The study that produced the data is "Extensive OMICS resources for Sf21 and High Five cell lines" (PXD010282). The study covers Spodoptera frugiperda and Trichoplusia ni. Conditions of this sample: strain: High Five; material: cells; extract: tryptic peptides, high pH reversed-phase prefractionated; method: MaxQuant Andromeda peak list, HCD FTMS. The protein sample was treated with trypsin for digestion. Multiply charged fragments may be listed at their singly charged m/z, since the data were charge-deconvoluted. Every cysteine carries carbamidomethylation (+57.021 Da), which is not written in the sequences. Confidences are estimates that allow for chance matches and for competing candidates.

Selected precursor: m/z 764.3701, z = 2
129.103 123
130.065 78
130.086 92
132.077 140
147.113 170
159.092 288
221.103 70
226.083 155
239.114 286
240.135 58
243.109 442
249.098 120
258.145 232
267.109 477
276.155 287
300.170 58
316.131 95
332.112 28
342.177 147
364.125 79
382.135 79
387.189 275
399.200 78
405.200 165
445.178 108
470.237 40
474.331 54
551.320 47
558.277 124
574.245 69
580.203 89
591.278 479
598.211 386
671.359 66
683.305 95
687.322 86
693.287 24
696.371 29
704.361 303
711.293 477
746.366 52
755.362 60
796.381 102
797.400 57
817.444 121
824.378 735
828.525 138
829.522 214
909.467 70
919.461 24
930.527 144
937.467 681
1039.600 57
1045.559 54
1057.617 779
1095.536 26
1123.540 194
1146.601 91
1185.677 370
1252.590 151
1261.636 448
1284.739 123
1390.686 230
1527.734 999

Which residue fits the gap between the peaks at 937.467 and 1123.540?
That is a gap of 186.073, so it matches tryptophan (W) (residue mass 186.079).

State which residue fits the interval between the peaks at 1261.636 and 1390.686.
The interval measures 129.050 and matches glutamate (E), residue mass 129.043.

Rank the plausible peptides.
HEDTDILLWEEK
Confidence: confident, 99%

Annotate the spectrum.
{"147.113": "y1", "276.155": "y2", "405.200": "y3", "591.278": "y4", "704.361": "y5", "817.444": "y6", "930.527": "y7", "1045.559": "y8", "1146.601": "y9", "1261.636": "y10", "1390.686": "y11", "267.109": "b2", "382.135": "b3", "598.211": "b5", "711.293": "b6", "824.378": "b7", "937.467": "b8", "1123.540": "b9", "1252.590": "b10", "129.103": "y1-H2O", "130.086": "y1-NH3", "258.145": "y2-H2O", "387.189": "y3-H2O", "574.245": "y4-NH3", "249.098": "b2-H2O", "364.125": "b3-H2O", "580.203": "b5-H2O", "693.287": "b6-H2O", "919.461": "b8-H2O", "239.114": "a2", "683.305": "a6", "796.381": "a7", "909.467": "a8", "755.362": "prec-H2O++", "1527.734": "prec", "300.170": "internal-LW", "316.131": "internal-WE", "332.112": "internal-DTD", "159.092": "imm W"}